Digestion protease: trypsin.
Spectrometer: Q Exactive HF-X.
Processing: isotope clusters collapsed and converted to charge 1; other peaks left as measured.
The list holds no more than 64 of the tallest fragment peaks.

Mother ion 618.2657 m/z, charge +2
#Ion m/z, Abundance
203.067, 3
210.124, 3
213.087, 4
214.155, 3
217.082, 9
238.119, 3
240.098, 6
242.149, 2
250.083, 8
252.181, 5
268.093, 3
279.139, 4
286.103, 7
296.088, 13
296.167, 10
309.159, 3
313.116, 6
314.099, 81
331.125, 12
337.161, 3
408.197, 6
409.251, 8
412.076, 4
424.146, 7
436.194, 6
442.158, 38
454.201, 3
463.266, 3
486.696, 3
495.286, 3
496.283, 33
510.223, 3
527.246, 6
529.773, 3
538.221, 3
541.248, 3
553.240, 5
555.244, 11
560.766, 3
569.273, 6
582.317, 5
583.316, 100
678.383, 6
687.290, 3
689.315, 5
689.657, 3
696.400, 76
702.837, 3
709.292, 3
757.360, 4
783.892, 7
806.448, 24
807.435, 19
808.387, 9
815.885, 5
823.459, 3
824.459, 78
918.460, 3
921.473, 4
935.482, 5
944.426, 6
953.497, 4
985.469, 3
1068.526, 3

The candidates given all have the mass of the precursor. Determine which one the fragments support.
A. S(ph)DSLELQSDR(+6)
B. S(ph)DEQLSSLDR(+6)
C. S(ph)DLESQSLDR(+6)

Option B. Matched b and y ions per candidate: 3 for A, 9 for B and 5 for C.

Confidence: very strong
Peaks accounted for: 583.316 is y5; 314.099 is b3-H3PO4; 824.459 is y7; 696.400 is y6; 442.158 is b4-H3PO4; 496.283 is y4; 806.448 is y7-H2O; 807.435 is y7-NH3; 555.244 is b5-H3PO4; 296.167 is y2; 409.251 is y3; 569.273 is precursor-H3PO4 2+; 678.383 is y6-H2O; 935.482 is y8-H2O; 412.076 is b3; 279.139 is y2-NH3; 953.497 is y8; 1068.526 is y9; 214.155 is internal-QL-CO; 242.149 is internal-QL